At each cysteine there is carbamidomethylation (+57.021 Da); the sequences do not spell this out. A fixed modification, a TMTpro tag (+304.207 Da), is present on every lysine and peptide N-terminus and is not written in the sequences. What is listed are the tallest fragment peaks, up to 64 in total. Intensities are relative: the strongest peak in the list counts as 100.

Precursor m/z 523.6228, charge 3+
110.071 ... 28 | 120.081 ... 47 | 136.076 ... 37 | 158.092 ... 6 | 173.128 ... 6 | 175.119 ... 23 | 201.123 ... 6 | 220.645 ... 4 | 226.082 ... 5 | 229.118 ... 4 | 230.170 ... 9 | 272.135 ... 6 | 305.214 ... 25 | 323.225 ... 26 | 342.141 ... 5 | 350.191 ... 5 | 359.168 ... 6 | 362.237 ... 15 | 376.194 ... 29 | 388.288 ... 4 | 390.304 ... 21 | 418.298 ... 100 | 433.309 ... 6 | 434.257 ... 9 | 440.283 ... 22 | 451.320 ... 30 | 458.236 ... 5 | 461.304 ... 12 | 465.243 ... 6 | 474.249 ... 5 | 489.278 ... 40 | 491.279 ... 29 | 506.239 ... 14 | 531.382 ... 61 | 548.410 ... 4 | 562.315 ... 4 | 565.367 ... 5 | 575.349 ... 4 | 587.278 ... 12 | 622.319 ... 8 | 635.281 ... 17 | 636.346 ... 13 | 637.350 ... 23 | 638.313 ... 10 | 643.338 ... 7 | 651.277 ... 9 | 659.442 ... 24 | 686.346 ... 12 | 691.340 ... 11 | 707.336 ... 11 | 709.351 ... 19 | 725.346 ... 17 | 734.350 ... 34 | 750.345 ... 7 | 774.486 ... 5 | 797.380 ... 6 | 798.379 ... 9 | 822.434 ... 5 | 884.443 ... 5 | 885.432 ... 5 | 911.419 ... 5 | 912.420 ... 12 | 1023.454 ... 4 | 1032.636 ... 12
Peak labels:
175.119 → y(1)
376.194 → y(3)
489.278 → y(4)
636.346 → y(5)
418.298 → b(1)
531.382 → b(2)
659.442 → b(3)
158.092 → y(1)-NH3
272.135 → y(2)-NH3
359.168 → y(3)-NH3
390.304 → a(1)
120.081 → immonium F
305.214 → whole tag
Interpretation: IIQNCFLSNR
Probability correct: 99%
PTMs: only the fixed ones | Precursor mass error: +0.0 ppm | Bonds covered: 7 of 9 | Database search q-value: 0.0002

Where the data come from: The sample analysed here came from Rattus norvegicus. Sample details: material: hippocampus; time: young adult (8 weeks old at start); tmt mix: ethanol gavage and water gavage rats; fraction: 16. Digested with trypsin. The data come from Q Exactive HF.